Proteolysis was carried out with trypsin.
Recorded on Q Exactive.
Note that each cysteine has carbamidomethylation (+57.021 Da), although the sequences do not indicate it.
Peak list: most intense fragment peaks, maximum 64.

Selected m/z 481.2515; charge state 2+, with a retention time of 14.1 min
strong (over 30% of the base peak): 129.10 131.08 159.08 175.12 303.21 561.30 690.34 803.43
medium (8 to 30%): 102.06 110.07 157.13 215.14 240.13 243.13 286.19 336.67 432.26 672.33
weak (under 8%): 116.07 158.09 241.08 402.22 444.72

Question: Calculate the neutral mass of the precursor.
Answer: First m/z − 1.00728, then × 2: 960.488 Da.

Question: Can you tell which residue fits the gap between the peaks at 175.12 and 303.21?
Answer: The two peaks differ by 128.09; this matches lysine (K), residue mass 128.09.

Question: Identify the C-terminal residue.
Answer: Arginine, written R.

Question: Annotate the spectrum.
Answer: 175.12 y1 +R; 303.21 y2 +K; 432.26 y3 +E; 561.30 y4 +E; 690.34 y5 +E; 803.43 y6 +L; 402.22 y6++; 159.08 b2 +SA; 158.09 y1-NH3; 286.19 y2-NH3; 672.33 y5-H2O; 336.67 y5-H2O++; 131.08 a2; 215.14 int(LE-CO); 243.13 int(LE); 102.06 E immonium

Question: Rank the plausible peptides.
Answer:
  SALEEEKR (almost certain)